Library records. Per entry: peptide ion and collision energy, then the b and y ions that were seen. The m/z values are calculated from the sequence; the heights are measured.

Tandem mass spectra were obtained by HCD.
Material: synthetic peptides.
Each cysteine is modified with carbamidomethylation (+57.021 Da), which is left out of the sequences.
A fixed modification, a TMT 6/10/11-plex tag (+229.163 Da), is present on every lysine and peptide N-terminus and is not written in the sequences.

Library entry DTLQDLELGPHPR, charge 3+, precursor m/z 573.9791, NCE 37
175.1190 = 100 "y1"
205.1190 = 40 "y3²⁺"
253.6453 = 90 "y4²⁺"
272.1717 = 290 "y2"
282.1561 = 120 "y5²⁺"
338.6981 = 50 "y6²⁺"
345.1971 = 80 "b1"
409.2306 = 60 "y3"
446.2448 = 390 "b2"
459.7614 = 10 "y8²⁺"
506.2834 = 280 "y4"
559.3289 = 480 "b3"
563.3049 = 639 "y5"
676.3889 = 470 "y6"
687.3875 = 160 "b4"
802.4144 = 999 "b5"
805.4315 = 310 "y7"
915.4985 = 140 "b6"
918.5156 = 80 "y8"
1033.5425 = 80 "y9"
1044.5410 = 200 "b7"
1157.6251 = 10 "b8"
1161.6011 = 10 "y10"
1214.6466 = 20 "b9"

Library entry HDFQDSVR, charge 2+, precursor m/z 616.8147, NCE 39
175.1190 = 629 "y1"
274.1874 = 70 "y2"
361.2194 = 999 "y3"
367.2291 = 260 "b1"
379.1952 = 100 "b4²⁺"
436.7086 = 310 "b5²⁺"
476.2463 = 70 "y4"
480.2246 = 80 "b6²⁺"
482.2561 = 599 "b2"
604.3049 = 50 "y5"
629.3245 = 180 "b3"
751.3734 = 629 "y6"
757.3831 = 110 "b4"
866.4003 = 300 "y7"
872.4100 = 500 "b5"
959.4420 = 110 "b6"
1058.5105 = 110 "b7"

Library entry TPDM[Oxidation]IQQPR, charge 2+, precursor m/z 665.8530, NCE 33
175.1190 = 60 "y1"
272.1717 = 140 "y2"
331.2179 = 999 "b1"
400.2303 = 50 "y3"
500.7477 = 60 "y8²⁺"
528.2889 = 40 "y4"
543.2976 = 559 "b3"
641.3729 = 40 "y5"
690.3330 = 80 "b4"
788.4083 = 170 "y6"
803.4171 = 50 "b5"
903.4353 = 10 "y7"
931.4756 = 40 "b6"
1000.4880 = 240 "y8"
1059.5342 = 70 "b7"

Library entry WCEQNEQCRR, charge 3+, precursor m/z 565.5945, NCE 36
166.1137 = 90 "y2²⁺"
175.1190 = 999 "y1"
310.1583 = 500 "y4²⁺"
374.6796 = 50 "y5²⁺"
416.2495 = 500 "b1"
431.7010 = 110 "y6²⁺"
495.7303 = 480 "y7²⁺"
560.2516 = 480 "y8²⁺"
576.2802 = 969 "b2"
619.3093 = 90 "y4"
640.2670 = 290 "y9²⁺"
705.3228 = 949 "b3"
760.8322 = 549 "b9²⁺"
833.3813 = 380 "b4"
947.4243 = 220 "b5"
1076.4669 = 230 "b6"
1204.5254 = 50 "b7"

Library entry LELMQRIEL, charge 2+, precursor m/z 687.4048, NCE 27
261.1445 = 40 "y2"
343.2543 = 240 "b1"
374.2286 = 30 "y3"
472.2969 = 260 "b2"
500.7942 = 420 "b6²⁺"
530.3297 = 40 "y4"
557.3362 = 150 "b7²⁺"
585.3809 = 130 "b3"
621.8575 = 999 "b8²⁺"
658.3882 = 80 "y5"
716.4214 = 180 "b4"
789.4287 = 100 "y6"
844.4800 = 80 "b5"
902.5128 = 220 "y7"
1031.5554 = 180 "y8"

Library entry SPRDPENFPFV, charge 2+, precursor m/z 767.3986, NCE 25
265.1547 = 100 "y2"
317.2022 = 290 "b1"
362.2074 = 959 "y3"
456.2429 = 200 "b6²⁺"
509.2758 = 150 "y4"
513.2643 = 220 "b7²⁺"
570.3561 = 30 "b3"
586.7985 = 789 "b8²⁺"
623.3188 = 30 "y5"
635.3249 = 529 "b9²⁺"
685.3831 = 889 "b4"
708.8591 = 999 "b10²⁺"
849.4141 = 480 "y7"
911.4784 = 60 "b6"
1025.5214 = 120 "b7"
1172.5897 = 370 "b8"
1217.5950 = 130 "y10"